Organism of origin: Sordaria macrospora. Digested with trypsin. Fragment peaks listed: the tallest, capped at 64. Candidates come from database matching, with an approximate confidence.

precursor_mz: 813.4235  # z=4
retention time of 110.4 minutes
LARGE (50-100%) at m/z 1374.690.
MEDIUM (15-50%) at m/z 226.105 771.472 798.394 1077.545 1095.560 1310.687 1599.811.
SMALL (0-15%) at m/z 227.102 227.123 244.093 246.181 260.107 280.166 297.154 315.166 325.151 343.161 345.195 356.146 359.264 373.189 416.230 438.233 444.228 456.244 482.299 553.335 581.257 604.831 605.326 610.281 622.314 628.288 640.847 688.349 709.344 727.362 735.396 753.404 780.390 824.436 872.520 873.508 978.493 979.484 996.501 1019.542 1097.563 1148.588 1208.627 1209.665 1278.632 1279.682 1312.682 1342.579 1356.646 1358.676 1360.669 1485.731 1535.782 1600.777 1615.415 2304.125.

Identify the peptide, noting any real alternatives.
EGGVLGDVAPTVLAAMGLPQPEEM(+15.99)TGQNLLVK
P(correct): 99%

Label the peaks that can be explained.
{"227.102": "PE internal", "244.093": "b(3)", "246.181": "y(2)", "260.107": "AMG internal", "315.166": "a(4)", "325.151": "b(4)-H2O", "343.161": "b(4)", "356.146": "PEE internal", "359.264": "y(3)", "373.189": "AMGL internal", "438.233": "b(5)-H2O", "456.244": "b(5)", "482.299": "PTVLA internal", "553.335": "PTVLAA internal", "581.257": "PQPEE internal", "610.281": "b(7)-H2O", "628.288": "b(7)", "709.344": "b(8)-H2O", "727.362": "b(8)", "771.472": "y(7)", "780.390": "b(9)-H2O", "798.394": "b(9)", "872.520": "y(8)", "978.493": "b(11)-H2O", "996.501": "b(11)", "1019.542": "y(9)", "1077.545": "b(12)-H2O", "1095.560": "b(12)", "1148.588": "y(10)", "1279.682": "b(14)", "1310.687": "y(12)-CH4SO", "1374.690": "y(12)", "1485.731": "y(13)-NH3", "1599.811": "y(14)"}

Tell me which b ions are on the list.
b3, b4, b5, b7, b8, b9, b11, b12 and b14.